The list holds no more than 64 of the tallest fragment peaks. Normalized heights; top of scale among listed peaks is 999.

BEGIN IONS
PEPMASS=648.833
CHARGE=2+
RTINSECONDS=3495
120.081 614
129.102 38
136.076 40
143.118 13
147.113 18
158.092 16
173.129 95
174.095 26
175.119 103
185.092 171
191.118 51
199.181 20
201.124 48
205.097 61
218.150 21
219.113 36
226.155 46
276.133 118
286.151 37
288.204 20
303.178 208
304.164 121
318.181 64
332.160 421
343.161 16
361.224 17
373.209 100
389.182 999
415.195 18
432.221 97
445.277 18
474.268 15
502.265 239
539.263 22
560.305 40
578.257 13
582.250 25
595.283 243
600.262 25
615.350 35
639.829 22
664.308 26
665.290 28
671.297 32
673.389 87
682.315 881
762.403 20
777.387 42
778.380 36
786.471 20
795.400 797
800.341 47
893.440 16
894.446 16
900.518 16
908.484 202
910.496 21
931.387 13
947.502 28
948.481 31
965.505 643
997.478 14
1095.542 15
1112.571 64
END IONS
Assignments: imm. F = 120.081, imm. Y = 136.076, y1-NH3 = 158.092, internal LS-CO = 173.129, y1 = 175.119, b2 = 185.092, internal AF-CO = 191.118, internal LS = 201.124, internal FG = 205.097, internal AF = 219.113, internal AFG = 276.133, y2-NH3 = 286.151, y2 = 303.178, a3 = 304.164, internal FGL = 318.181, b3 = 332.160, b4 = 389.182, y3-NH3 = 415.195, y3 = 432.221, a5 = 474.268, b5 = 502.265, y4-NH3 = 578.257, y4 = 595.283, b6 = 615.350, parent-H2O++ = 639.829, y5-H2O = 664.308, y5-NH3 = 665.290, y5 = 682.315, y6-H2O = 777.387, y6-NH3 = 778.380, y6 = 795.400, y7 = 908.484, y8-H2O = 947.502, y8-NH3 = 948.481, y8 = 965.505, y9-NH3 = 1095.542, y9 = 1112.571
Leading candidate: [+42.0106]-AAFGLLSYEQR
Match probability: 0.99
Mods: acetylation on the N-terminus
Theoretical neutral mass: 1295.6510 Da
Matched intensity: 90%
Cleavages seen: 9 of 10
Source protein: Mediator of RNA polymerase II transcription subunit 12-like protein (MED12L, Q86YW9)
Position in protein: 2-12
Precursor neutral mass: 1295.651 Da
Stretches of unproven order: A1-A2
Likely also present: DPGSGSVAEMNNLLDNIAK, charge 3, m/z 648.98; its peaks: y1 = 147.113, y2 = 218.150, y4 = 445.277, y5 = 560.305, b7 = 600.262, b8 = 671.297, y6 = 673.389, y7 = 786.471, b9 = 800.341, y8 = 900.518, b10 = 931.387

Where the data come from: The origin of the sample is Homo sapiens. Digestion: trypsin. Fragmented by HCD.